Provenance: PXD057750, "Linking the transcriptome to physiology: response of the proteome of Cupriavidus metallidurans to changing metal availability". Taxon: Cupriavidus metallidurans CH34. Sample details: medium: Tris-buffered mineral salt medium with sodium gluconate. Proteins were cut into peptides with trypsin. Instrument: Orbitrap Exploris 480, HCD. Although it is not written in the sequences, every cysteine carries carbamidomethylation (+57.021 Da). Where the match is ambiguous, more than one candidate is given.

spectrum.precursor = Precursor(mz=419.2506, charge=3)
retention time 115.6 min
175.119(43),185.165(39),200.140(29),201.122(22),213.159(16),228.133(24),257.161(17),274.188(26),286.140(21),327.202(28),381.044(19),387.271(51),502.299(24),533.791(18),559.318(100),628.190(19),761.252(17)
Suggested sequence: VINLGSLGDIVR
Certainty: 0.99
Mods: none
Elemental formula: C55H98N16O17
Share of listed intensity explained: 86%
Cleavages seen: 7 of 11
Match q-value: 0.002
Measured neutral mass: 1254.730 Da
Stretches of unproven order: V1-I2, L4-L7
Ions assigned:
ion	m/z
y1	175.119
a2	185.165
internal IN-CO	200.140
internal SL	201.122
b2	213.159
internal IN	228.133
y2-NH3	257.161
y2	274.188
internal LGD	286.140
b3	327.202
y3	387.271
y4	502.299
y5	559.318